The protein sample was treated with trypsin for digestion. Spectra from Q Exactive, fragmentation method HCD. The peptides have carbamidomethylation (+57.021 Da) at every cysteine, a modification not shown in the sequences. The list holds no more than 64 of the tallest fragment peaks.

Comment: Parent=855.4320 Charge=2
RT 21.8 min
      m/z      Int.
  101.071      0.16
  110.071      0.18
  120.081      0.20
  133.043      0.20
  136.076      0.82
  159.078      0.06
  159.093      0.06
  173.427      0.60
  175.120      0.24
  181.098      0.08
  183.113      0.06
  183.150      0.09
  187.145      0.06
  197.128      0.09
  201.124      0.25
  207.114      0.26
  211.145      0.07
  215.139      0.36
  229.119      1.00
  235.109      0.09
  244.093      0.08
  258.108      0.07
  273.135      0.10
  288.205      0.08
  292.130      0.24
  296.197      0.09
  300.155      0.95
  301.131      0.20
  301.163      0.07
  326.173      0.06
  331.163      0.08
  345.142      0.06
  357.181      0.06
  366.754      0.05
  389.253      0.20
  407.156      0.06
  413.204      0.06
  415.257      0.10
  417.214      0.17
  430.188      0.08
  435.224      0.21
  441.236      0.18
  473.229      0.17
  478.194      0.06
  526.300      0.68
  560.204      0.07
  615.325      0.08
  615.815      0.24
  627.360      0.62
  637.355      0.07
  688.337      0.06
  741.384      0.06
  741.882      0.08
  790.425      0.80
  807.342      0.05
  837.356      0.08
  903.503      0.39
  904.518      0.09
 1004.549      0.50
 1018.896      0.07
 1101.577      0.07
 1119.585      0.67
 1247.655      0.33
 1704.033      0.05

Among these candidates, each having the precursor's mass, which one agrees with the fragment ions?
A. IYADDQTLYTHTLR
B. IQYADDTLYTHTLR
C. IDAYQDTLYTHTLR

Option C.

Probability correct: 99%
Ion assignments:
- Q immonium, 101.071
- H immonium, 110.071
- Y immonium, 136.076
- y1, 175.120
- internal TL-CO, 187.145
- internal TL-H2O, 197.128
- a2, 201.124
- internal AY-CO, 207.114
- internal TL, 215.139
- b2, 229.119
- internal AY, 235.109
- internal QD, 244.093
- y2, 288.205
- internal YQ, 292.130
- b3, 300.155
- internal QDT, 345.142
- y3, 389.253
- internal YQD, 407.156
- internal DAYQ, 478.194
- y4, 526.300
- y10-H2O²⁺, 615.325
- y10-NH3²⁺, 615.815
- y5, 627.360
- y12²⁺, 741.384
- y12²⁺ isotope, 741.882
- y6, 790.425
- b7, 807.342
- y7, 903.503
- y8, 1004.549
- y9-H2O, 1101.577
- y9, 1119.585
- y10, 1247.655